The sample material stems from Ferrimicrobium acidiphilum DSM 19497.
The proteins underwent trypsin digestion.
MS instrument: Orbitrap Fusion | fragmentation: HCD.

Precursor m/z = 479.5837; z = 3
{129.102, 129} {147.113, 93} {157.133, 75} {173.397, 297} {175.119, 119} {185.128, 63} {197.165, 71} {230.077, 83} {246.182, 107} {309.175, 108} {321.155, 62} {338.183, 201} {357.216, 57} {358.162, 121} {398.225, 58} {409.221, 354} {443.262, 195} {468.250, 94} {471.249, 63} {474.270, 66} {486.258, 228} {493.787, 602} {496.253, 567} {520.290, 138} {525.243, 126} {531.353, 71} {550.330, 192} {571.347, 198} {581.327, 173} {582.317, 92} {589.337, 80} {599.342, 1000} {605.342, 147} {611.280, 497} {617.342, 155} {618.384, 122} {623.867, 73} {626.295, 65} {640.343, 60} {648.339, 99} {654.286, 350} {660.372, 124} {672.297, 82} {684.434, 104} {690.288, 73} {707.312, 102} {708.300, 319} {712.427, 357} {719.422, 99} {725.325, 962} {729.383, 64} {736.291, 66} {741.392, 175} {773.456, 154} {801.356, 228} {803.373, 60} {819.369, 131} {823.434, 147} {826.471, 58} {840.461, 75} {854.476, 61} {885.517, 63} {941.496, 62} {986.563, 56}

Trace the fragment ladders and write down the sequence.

Precursor: m/z 479.5837; charge: 3+; neutral mass: 1435.729 Da.

y ladder, starting at 19.018 for water plus a proton, read from the C-terminus:
y1 175.119: +156.101 = R
y2 338.183: +163.064 = Y
y3 409.221: +71.038 = A
y4 496.253: +87.032 = S
y5 611.280: +115.027 = D
y6 725.325: +114.045 = N
MH+ - last y ion: 711.41 = a gap of unknown composition

The b-ion series, read from the N-terminus, with a start of 1.007 (one proton):
b? 357.216: +356.209 = a gap of unknown composition
b? 486.258: +129.042 = E
b? 599.342: +113.084 = L/I
b? 712.427: +113.085 = L/I
b? 826.471: +114.044 = N
b? 941.496: +115.025 = D

From these steps alone: [356.209 Da]ELLNDSAYR. I and L are not distinguished.

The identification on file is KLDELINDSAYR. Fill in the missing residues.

356.209: KLD, 356.206 by calculation
Whole peptide: calculated 1435.731 Da, measured 1435.729.

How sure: confident
Assignments: 175.119 y1, 230.077 int(ND), 321.155 y2-NH3, 338.183 y2, 357.216 b3, 358.162 int(LDE), 409.221 y3, 468.250 b4-H2O, 471.249 b8++, 486.258 b4, 496.253 y4, 571.347 a5, 581.327 b5-H2O, 582.317 b5-NH3, 599.342 b5, 611.280 y5, 684.434 a6, 707.312 y6-H2O, 708.300 y6-NH3, 712.427 b6, 725.325 y6, 826.471 b7, 941.496 b8
Another precursor seems to contribute: EQREEFLTSIRPGEVK (4+), giving 147.113 y1, 246.182 y2, 672.297 b5, 819.369 b6, 885.517 y8, 986.563 y9